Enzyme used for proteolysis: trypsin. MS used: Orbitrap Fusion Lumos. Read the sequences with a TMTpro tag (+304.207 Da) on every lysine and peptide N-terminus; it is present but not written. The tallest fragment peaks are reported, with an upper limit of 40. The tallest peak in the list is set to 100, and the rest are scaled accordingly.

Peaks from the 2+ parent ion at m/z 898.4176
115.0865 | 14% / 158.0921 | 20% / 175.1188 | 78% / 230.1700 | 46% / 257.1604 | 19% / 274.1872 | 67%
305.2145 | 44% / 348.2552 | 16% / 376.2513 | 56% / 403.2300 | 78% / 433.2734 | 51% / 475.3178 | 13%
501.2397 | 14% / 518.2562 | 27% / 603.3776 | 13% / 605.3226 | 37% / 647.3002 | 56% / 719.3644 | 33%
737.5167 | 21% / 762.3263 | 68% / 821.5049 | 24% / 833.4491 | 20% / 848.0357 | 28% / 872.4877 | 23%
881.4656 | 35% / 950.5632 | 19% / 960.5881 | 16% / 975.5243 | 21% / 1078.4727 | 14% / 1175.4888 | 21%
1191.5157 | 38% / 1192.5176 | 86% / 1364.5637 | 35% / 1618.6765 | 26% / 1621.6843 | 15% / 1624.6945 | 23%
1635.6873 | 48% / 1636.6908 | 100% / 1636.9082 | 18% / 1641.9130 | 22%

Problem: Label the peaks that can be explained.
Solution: 175.1188 (y1+), 274.1872 (y2+), 403.2300 (y3+), 518.2562 (y4+), 647.3002 (y5+), 762.3263 (y6+), 1191.5157 (y10+), 433.2734 (b1+), 605.3226 (b3+), 719.3644 (b4+), 158.0921 (y1-NH3+), 257.1604 (y2-NH3+), 305.2145 (tag ion)

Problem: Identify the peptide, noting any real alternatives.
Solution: QGDNISDDEDEVR [almost certain]

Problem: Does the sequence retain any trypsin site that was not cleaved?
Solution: Zero missed sites.

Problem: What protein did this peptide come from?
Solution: Syntaxin-4 (Stx4, P70452), residues 10 to 22 (shared; other genes: 1).

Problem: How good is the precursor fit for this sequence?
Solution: Error in ppm: +0.8 (calculated m/z 898.4169).

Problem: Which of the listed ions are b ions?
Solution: b1, b3 and b4.